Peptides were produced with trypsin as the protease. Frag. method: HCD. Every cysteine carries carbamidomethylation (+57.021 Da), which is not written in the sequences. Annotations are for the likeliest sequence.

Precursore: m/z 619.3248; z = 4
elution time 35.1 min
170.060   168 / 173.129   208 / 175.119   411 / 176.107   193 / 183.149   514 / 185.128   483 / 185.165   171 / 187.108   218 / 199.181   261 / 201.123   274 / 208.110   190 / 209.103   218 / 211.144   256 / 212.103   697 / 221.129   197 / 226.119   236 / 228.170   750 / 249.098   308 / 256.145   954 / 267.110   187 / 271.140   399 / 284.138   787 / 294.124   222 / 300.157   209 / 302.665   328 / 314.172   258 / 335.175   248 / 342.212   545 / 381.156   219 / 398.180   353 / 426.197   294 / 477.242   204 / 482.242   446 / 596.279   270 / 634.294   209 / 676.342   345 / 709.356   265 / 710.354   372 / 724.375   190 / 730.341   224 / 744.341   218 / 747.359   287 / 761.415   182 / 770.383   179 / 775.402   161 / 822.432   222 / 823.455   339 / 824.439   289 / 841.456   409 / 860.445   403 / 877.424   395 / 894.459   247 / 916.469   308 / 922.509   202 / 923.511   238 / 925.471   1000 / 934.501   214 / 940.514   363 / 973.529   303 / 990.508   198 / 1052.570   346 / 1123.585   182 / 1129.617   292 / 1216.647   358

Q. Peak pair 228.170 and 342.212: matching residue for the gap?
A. The gap equals 114.042 and corresponds to asparagine (N), which has a residue mass of 114.043.

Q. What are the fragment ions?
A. 335.18 is y3; 482.24 is y4; 747.36 is y6; 860.45 is y7; 973.53 is y8; 1129.62 is y10; 1216.65 is y11; 770.38 is y14(2+); 925.47 is y17(2+); 228.17 is b2; 342.21 is b3; 730.34 is y6-NH3; 916.47 is y17-H2O(2+); 211.14 is b2-NH3; 398.18 is int NPW; 426.20 is int PNVD; 634.29 is int PNVDAH

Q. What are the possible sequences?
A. VKNPWPNVDAHSGVLLQHFGMK (99%)

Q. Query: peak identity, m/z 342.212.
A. The peak at m/z 342.212 belongs to b3, i.e. the first 3 residues (VKN), charge 1+.

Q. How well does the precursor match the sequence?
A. The calculated value is m/z 619.3245, and the resulting error is +0.5 ppm.

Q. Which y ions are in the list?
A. y3, y4, y6, y7, y8, y10, y11, y14 and y17.